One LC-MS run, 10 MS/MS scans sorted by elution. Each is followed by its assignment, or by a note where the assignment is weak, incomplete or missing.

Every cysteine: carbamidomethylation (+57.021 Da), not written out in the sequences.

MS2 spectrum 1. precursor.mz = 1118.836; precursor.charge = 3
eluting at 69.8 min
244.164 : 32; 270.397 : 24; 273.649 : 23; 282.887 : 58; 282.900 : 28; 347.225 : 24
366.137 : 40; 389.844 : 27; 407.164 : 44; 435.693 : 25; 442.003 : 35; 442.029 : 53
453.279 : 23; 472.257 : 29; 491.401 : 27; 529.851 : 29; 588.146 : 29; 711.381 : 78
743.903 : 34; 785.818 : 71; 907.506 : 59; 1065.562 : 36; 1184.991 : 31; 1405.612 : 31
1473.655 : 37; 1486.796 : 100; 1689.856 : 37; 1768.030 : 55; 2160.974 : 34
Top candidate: AQDSTHTPTTNNIQNMNSCSSSAPVPAAPMPK
Chance of being right: 60%
Peak assignments: 244.16 (y2) | 472.26 (y4) | 711.38 (y7) | 907.51 (y9) | 1065.56 (y11)

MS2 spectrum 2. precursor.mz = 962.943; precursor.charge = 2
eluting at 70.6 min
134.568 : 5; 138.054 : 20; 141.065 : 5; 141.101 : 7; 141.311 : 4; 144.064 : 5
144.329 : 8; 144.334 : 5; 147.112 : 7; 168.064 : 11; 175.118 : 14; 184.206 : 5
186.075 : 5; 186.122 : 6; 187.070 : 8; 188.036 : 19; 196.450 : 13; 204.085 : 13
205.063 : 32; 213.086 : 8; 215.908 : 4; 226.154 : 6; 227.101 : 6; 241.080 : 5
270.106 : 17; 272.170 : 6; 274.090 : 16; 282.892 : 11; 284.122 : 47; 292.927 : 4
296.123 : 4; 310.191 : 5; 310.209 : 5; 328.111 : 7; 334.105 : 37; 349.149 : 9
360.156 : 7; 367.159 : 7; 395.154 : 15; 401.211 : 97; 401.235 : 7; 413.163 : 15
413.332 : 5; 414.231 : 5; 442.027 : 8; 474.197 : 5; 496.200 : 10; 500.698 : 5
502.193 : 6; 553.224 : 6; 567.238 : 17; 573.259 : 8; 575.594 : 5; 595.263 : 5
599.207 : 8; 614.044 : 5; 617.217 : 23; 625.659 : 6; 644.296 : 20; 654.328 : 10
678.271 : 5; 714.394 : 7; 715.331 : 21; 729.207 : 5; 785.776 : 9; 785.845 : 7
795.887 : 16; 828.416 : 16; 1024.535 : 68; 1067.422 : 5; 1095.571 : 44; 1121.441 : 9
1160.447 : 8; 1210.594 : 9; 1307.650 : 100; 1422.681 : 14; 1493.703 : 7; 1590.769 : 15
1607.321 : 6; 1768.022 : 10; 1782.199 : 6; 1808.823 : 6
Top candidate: no peptide assigned

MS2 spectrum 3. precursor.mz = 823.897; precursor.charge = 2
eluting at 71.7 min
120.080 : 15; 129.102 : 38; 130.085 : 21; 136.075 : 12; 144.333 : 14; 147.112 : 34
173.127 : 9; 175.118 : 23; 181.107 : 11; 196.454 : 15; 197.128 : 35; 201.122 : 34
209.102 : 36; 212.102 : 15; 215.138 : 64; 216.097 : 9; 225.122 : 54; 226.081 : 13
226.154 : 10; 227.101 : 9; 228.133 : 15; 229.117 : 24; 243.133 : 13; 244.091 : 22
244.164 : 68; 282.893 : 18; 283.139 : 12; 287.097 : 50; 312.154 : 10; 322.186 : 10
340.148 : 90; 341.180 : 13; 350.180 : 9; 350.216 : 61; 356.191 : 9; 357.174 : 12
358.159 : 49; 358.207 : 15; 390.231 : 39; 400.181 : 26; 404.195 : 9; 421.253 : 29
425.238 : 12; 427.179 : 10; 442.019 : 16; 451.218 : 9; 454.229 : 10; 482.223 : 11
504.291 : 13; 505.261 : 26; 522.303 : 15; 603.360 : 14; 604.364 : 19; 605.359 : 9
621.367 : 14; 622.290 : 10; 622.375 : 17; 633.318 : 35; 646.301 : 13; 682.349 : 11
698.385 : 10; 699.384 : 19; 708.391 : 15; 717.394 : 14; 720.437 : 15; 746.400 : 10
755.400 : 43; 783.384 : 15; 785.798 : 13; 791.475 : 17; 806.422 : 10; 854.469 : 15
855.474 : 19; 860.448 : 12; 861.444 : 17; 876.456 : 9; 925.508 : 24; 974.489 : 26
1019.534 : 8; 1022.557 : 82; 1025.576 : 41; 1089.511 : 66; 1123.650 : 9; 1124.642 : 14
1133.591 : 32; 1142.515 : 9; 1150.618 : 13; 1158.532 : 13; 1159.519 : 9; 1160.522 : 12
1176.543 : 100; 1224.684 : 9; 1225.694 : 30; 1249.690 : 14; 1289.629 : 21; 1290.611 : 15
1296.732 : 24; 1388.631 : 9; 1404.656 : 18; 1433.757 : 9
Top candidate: ELDLSDNNLQDSGVK
Chance of being right: 90%
Other possibilities: ELDLSNNDLQDSGVK - 5%
The fragments do not clearly separate these candidates.
Backbone bonds with an ion: 11 of 14
Protein: NACHT domain-containing protein (A0A671VAD0)
Residues: 798-812
Peak assignments under the best match: 129.10 (y1-H2O) | 130.09 (y1-NH3) | 147.11 (y1) | 215.14 (a2) | 225.12 (b2-H2O) | 243.13 (b2) | 340.15 (b3-H2O) | 356.19 (internal NLQ) | 357.17 (internal LQD) | 358.16 (b3) | 390.23 (y4) | 505.26 (y5) | 633.32 (y6) | 746.40 (y7) | 860.45 (y8) | 974.49 (y9) | 1089.51 (y10) | 1142.52 (b10) | 1158.53 (y11-H2O) | 1159.52 (y11-NH3) | 1160.52 (y11-NH3 iso1) | 1176.54 (y11) | 1289.63 (y12) | 1404.66 (y13)

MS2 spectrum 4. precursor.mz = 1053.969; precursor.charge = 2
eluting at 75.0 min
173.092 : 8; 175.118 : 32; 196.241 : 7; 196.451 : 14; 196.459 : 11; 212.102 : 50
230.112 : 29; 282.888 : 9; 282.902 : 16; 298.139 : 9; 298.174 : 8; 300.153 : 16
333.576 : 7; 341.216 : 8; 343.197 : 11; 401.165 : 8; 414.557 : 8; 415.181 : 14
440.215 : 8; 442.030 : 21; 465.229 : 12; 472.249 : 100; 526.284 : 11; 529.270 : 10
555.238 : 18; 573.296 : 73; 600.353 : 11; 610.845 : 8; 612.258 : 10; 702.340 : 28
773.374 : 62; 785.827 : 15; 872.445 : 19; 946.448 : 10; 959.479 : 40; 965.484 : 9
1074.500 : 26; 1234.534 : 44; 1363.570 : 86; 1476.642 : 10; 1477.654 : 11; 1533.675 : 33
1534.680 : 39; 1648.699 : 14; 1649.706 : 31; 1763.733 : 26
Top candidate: no peptide assigned

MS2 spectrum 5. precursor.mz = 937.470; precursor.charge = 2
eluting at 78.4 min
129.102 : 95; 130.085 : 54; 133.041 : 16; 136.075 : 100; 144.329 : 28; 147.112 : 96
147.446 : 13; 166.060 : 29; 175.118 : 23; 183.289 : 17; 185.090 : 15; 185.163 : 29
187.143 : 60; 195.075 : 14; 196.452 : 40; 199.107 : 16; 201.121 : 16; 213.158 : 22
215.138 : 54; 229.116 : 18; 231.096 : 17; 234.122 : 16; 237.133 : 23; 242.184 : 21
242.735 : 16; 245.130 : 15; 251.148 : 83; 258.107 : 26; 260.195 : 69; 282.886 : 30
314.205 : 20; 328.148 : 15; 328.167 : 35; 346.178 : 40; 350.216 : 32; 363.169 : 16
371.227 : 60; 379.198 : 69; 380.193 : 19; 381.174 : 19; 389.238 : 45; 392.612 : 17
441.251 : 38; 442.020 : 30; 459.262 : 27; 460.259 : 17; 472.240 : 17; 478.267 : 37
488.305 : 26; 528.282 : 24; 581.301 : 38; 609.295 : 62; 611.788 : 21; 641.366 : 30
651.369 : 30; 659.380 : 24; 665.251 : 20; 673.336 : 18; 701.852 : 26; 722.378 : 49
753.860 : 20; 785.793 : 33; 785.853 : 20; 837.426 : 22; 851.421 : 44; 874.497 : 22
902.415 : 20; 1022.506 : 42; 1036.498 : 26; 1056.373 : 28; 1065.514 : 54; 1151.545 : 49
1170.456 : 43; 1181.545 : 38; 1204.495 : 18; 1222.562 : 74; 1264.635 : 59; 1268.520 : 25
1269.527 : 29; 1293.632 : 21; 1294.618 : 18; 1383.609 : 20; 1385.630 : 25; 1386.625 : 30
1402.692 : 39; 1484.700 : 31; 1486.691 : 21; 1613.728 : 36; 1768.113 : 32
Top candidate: no confident match

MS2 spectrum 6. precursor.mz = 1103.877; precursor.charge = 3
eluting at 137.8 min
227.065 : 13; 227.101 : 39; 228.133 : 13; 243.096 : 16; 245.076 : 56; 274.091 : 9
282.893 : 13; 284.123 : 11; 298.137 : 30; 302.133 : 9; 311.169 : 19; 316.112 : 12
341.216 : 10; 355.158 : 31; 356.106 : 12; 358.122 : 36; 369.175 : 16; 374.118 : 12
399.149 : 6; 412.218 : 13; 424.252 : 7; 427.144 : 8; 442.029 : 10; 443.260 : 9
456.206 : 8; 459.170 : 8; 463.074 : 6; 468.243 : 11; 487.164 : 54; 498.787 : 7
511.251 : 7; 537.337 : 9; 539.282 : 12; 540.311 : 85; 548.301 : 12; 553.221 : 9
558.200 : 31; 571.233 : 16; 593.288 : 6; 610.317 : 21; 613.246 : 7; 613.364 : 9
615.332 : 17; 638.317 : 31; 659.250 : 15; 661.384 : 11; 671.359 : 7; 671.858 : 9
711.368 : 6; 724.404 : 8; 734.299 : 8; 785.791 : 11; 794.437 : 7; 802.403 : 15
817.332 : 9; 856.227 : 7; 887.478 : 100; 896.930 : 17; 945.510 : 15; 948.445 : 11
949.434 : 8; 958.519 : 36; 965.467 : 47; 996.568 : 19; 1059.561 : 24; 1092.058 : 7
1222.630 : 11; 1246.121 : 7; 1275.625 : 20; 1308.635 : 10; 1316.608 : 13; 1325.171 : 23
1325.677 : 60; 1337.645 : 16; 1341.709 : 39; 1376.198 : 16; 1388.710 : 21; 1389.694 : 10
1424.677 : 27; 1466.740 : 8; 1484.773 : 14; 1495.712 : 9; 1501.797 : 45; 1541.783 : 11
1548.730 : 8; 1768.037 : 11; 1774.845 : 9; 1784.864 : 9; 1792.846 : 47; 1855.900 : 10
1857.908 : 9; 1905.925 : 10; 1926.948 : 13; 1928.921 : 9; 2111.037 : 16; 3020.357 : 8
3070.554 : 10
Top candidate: unidentified

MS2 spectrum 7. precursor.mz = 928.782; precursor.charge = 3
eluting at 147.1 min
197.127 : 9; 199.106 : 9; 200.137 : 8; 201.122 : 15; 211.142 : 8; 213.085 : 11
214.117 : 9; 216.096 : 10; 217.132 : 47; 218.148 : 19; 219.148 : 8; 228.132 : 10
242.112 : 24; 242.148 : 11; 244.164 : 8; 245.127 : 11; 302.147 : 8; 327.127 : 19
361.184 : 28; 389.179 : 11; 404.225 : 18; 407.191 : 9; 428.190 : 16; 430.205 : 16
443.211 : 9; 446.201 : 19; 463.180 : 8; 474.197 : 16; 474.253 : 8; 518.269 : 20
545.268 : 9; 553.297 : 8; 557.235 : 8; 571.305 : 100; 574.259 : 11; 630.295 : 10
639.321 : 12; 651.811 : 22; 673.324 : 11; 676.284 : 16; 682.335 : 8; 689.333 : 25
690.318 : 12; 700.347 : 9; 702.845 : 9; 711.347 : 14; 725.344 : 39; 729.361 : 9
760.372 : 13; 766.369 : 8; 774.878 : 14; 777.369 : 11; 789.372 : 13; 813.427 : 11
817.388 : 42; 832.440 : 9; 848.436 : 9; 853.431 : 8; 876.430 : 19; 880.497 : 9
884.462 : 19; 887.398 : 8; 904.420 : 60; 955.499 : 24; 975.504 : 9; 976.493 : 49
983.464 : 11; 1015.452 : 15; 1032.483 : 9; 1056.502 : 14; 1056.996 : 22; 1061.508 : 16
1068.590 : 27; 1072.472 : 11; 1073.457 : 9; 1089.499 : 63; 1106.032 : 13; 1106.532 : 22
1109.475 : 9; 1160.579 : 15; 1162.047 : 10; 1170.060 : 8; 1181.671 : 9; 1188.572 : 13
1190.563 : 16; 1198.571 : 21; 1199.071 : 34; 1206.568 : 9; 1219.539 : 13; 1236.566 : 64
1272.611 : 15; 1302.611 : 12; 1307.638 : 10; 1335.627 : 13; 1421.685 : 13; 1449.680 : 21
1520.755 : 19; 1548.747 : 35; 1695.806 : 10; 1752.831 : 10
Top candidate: not identified

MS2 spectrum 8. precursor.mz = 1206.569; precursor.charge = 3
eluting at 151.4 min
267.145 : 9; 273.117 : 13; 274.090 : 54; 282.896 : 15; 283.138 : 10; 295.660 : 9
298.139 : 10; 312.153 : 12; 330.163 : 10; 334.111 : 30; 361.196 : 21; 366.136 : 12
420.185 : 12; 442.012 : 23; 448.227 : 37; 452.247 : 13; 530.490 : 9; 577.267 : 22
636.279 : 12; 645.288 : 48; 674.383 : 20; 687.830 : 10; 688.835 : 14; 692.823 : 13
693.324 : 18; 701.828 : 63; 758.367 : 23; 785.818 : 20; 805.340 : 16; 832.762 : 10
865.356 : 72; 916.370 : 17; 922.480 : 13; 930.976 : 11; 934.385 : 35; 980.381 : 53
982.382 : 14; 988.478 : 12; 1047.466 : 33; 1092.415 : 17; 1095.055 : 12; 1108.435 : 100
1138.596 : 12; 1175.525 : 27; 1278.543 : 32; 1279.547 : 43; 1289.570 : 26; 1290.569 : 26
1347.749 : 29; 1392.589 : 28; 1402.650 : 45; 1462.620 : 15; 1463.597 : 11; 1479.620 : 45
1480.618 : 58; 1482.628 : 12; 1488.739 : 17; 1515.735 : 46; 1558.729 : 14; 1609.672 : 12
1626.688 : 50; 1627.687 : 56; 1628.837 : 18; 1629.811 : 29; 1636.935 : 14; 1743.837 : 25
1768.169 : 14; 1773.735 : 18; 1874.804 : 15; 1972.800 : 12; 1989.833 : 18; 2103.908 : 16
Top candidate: unknown

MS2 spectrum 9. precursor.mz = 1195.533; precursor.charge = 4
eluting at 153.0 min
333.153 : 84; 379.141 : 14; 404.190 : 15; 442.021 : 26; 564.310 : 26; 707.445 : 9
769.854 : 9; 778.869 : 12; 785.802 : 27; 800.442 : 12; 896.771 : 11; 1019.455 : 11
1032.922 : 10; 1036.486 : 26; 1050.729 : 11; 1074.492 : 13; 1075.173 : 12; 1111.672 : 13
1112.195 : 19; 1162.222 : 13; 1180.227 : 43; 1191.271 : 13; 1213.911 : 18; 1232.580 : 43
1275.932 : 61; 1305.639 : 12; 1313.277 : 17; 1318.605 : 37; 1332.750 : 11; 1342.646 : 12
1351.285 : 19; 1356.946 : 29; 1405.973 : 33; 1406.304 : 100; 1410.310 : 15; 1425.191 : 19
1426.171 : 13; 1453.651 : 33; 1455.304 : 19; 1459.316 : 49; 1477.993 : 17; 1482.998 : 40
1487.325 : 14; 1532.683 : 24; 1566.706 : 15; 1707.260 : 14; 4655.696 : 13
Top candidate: not identified

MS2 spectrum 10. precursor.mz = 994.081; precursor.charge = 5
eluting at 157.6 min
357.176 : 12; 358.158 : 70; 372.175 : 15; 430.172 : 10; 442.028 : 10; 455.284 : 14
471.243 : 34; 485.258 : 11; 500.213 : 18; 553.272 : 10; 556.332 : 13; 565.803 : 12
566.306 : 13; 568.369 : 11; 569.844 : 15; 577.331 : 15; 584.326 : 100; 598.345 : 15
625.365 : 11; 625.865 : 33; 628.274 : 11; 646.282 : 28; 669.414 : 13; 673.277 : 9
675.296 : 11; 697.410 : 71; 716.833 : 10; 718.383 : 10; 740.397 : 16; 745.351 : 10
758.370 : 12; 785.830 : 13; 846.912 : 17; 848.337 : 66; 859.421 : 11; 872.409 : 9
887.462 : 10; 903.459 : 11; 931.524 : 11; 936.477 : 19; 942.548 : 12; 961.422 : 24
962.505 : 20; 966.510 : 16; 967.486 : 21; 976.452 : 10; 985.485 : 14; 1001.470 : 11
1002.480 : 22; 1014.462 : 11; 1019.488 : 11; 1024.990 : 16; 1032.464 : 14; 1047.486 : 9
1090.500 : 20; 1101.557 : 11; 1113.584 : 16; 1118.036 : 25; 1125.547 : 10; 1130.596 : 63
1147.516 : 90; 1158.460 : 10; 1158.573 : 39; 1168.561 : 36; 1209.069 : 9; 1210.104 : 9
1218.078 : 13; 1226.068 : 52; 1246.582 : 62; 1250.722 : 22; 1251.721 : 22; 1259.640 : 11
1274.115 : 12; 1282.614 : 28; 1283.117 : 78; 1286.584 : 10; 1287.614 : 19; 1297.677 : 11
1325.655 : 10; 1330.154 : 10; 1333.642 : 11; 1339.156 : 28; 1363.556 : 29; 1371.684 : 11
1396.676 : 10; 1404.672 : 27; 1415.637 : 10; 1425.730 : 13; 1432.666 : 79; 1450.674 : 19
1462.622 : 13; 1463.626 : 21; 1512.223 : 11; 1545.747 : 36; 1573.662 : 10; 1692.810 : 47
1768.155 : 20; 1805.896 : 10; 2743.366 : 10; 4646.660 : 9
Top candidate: unknown

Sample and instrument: In terms of species, the sample is from Sparus aurata. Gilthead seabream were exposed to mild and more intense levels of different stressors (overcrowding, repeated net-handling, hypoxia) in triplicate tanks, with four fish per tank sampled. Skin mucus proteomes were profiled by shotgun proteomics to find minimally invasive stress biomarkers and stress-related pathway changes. Recorded for this sample: material: skin mucus; treatment: hypoxia. Digested with trypsin. The mass spectrometer used for acquisition was Q Exactive.